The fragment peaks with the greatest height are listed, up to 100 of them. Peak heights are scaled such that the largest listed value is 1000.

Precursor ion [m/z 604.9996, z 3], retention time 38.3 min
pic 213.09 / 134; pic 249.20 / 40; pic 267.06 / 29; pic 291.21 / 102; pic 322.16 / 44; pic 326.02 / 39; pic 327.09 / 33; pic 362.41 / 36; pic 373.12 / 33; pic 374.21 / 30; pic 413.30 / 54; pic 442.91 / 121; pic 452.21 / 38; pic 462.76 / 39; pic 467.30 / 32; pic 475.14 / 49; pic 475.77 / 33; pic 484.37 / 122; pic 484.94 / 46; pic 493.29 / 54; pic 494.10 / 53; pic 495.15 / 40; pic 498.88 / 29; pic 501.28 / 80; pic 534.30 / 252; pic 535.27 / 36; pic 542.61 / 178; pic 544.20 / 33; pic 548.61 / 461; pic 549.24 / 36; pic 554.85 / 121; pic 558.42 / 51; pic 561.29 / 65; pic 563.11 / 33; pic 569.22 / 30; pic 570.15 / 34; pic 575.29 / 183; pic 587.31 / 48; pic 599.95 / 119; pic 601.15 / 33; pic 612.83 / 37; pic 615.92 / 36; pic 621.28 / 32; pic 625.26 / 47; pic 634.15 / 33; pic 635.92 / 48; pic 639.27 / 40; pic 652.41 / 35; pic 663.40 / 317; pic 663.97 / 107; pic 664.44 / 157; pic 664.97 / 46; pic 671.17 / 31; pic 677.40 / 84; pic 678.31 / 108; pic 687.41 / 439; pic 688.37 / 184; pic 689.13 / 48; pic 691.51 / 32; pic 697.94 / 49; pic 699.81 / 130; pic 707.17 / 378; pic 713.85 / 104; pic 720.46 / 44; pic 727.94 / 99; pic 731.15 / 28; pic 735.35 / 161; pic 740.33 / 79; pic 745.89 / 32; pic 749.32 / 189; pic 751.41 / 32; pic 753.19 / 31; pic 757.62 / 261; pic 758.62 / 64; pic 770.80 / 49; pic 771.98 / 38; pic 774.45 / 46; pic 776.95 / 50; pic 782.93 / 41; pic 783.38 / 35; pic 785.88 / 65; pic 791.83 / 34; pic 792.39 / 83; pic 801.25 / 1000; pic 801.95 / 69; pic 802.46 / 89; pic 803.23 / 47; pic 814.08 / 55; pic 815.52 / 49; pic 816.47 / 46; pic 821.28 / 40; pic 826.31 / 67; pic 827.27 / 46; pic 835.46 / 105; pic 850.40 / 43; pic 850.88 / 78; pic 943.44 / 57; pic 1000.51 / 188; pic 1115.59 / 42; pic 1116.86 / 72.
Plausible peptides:
  LVSTSPIDGQKPGTSGLR [99%]
Modified residues: none
Monoisotopic mass: 1811.9741 Da
Precursor mass error: +1.6 ppm
Backbone bonds with an ion: 10 of 17
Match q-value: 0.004
Termini: one end was not made by the enzyme
Order not shown by the fragments: L1-V2, P6-I7, P12-S15, G16-R18
Assignments: {"b2": 213.09, "y13^3+": 442.91, "y16^3+": 534.30, "b11-H2O^2+": 554.85, "y13^2+": 663.40, "y7": 687.41, "y7 isotope": 688.37, "y14^2+": 707.17, "b15^2+": 735.35, "y15^2+": 757.62, "y16^2+": 801.25, "y8": 815.52, "y9": 943.44, "y10": 1000.51, "y11": 1115.59}

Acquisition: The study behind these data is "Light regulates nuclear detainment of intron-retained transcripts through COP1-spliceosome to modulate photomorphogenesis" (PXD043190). Material from Arabidopsis thaliana was analysed. The sample: genotype: DCS6 overexpression (YFP tag); treatment: immunoprecipitation bait DCS6 (YFP tag). Protease for the digest: trypsin. Fragmentation: HCD; instrument: Orbitrap Fusion. Fragment masses are of low resolution, good to about 0.5 m/z.